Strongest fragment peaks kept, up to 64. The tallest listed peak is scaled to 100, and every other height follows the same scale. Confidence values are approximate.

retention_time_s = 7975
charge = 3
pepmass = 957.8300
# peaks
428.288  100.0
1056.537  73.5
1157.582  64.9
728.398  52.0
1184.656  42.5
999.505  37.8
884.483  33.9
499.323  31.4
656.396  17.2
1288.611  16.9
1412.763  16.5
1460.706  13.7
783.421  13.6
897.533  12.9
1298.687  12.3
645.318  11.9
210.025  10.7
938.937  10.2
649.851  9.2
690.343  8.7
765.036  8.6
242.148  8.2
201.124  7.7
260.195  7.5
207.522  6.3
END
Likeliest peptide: SKIVDILQSQGEITAMTGDGVNDAPALK
Estimated confidence: 0.90
Other candidates: n/a
Modifications: none; Elemental formula: C122H207N33O44S; Share of listed intensity explained: 80%; Backbone bonds with an ion: 13 of 27; Organism: Caenorhabditis elegans; Measured neutral mass: 2870.468 Da
Fragment annotation:
m/z 242.15: int. LQ
m/z 260.20: y2
m/z 428.29: b4
m/z 499.32: y5
m/z 649.85: b12++
m/z 656.40: b6
m/z 728.40: y7
m/z 783.42: b15-H2O++
m/z 884.48: y9
m/z 897.53: b8
m/z 999.51: y10
m/z 1056.54: y11
m/z 1157.58: y12
m/z 1288.61: y13
m/z 1298.69: b12
m/z 1460.71: y15

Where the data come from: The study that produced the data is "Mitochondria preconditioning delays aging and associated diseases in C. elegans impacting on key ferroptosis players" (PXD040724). Sample species: Caenorhabditis elegans. Experimental condition: material: whole worms; extract: tryptic digest of worm lysate. The proteins were cleaved with trypsin. MS instrument: Q Exactive.